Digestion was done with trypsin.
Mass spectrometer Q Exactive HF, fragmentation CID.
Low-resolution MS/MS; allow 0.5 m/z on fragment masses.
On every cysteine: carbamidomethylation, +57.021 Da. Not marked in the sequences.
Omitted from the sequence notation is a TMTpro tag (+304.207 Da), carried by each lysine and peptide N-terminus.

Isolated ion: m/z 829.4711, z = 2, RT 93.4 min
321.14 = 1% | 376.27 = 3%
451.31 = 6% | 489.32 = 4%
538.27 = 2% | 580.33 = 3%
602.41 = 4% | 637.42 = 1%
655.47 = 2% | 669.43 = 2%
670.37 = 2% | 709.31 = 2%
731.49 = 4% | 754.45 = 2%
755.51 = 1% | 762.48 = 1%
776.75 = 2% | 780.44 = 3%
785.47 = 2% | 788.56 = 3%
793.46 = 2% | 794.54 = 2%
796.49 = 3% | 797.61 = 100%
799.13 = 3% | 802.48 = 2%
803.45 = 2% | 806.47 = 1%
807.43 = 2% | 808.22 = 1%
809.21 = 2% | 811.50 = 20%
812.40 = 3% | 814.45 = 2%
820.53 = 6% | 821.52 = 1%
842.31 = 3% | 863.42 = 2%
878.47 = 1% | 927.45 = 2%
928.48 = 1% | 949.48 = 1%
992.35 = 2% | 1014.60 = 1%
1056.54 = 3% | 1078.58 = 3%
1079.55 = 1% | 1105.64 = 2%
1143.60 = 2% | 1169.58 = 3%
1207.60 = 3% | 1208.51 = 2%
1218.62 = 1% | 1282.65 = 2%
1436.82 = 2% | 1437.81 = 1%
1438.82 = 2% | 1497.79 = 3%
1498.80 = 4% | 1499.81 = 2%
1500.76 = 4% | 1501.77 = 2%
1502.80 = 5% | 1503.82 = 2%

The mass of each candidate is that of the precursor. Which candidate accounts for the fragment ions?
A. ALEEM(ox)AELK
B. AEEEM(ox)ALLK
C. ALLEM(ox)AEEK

Candidate C, ALLEM(ox)AEEK. Series b and y, matched ions: 6 for A, 4 for B and 16 for C.

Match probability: 99%
Fragment matches:
precursor-H2O 2+: 820.53
y1: 451.31
b3: 602.41
b4: 731.49
b2: 489.32
y2: 580.33
b8: 1207.60
y6: 1056.54
b1: 376.27
y4: 780.44
y7: 1169.58
b7: 1078.58
y5: 927.45
y3: 709.31
b8 iso1: 1208.51
b6: 949.48
b5: 878.47
b7 iso1: 1079.55
y5 iso1: 928.48